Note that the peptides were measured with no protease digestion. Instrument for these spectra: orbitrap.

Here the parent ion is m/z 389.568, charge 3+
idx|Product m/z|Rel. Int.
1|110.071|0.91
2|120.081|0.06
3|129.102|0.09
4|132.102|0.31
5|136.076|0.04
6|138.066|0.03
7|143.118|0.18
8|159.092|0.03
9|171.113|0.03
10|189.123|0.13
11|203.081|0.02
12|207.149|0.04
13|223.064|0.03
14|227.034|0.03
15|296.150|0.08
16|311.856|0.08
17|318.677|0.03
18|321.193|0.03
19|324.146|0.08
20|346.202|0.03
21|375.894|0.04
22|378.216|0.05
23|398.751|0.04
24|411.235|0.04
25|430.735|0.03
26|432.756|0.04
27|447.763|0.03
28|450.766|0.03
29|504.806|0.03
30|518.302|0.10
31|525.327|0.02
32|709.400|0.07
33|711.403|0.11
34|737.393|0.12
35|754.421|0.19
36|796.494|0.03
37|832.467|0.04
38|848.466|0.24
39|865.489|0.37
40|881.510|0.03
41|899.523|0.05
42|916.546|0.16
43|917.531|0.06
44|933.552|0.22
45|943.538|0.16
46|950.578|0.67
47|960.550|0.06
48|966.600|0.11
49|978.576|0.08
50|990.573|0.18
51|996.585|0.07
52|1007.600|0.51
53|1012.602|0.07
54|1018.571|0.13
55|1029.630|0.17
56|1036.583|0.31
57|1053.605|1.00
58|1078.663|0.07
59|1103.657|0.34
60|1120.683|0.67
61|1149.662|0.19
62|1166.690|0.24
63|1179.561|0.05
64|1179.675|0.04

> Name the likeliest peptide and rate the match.
HWRRTKLGL
Assignment confidence: 99%

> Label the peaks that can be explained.
110.071 (immonium H), 950.578 (a7), 865.489 (b6), 132.102 (y1), 848.466 (b6-NH3), 1166.690 (parent), 1029.630 (y8), 189.123 (y2), 1018.571 (b8-NH3), 737.393 (b5), 518.302 (b8²⁺), 324.146 (b2), 978.576 (b7), 296.150 (a2), 1012.602 (y8-NH3), 709.400 (a5), 318.677 (b4²⁺), 159.092 (immonium W), 171.113 (y2-H2O)

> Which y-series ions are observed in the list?
y1, y2 and y8.

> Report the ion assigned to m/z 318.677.
Assignment for m/z 318.677: b4²⁺, i.e. the first 4 residues (HWRR), charge 2+.

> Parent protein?
Ribosomal protein eL39-like 2 (RPL39L, Q96EH5), residues 43 to 51 (not unique: other genes encoding it, 1).

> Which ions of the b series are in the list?
b2, b4, b5, b6, b7 and b8.